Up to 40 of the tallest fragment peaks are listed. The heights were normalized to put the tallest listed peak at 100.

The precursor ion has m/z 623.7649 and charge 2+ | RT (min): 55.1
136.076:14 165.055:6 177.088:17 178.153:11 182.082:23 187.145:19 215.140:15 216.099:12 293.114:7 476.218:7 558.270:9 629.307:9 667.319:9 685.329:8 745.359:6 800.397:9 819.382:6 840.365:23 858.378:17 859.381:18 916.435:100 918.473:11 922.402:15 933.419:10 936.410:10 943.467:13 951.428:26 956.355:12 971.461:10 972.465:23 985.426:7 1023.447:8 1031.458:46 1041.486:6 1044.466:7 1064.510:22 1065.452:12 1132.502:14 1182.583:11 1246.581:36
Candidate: DSDEGRYIEY
Confidence: 85%
Molecular formula: C53H75N13O22 | Monoisotopic mass: 1245.5150 Da | Mass error: +0.2 ppm | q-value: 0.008 | Taxon: Homo sapiens | Residues the ladder does not order: D1-S2, D3-E4, G5-I8
Ion assignments:
136.076 14 Imm-Y
165.055 6 ?
177.088 17 ?
178.153 11 ?
182.082 23 y(1)
187.145 19 ?
215.140 15 ?
216.099 12 ?
293.114 7 y(2)-18
476.218 7 ?
558.270 9 ?
629.307 9 ?
667.319 9 ?
685.329 8 ?
745.359 6 ?
800.397 9 y(6)
819.382 6 ?
840.365 23 ?
858.378 17 ?
859.381 18 ?
916.435 100 ?
918.473 11 ?
922.402 15 ?
933.419 10 ?
936.410 10 b(8)
943.467 13 ?
951.428 26 ?
956.355 12 ?
971.461 10 ?
972.465 23 ?
985.426 7 ?
1023.447 8 ?
1031.458 46 ?
1041.486 6 ?
1044.466 7 y(8)
1064.510 22 ?
1065.452 12 b(9)
1132.502 14 ?
1182.583 11 ?
1246.581 36 ?

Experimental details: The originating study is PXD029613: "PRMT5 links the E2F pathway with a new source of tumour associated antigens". Origin (species): Homo sapiens. Sample conditions: strain: HCT116; material: colon cancer cells. No digest: the peptides were measured without adding a protease. Spectrometer: Orbitrap Fusion Lumos.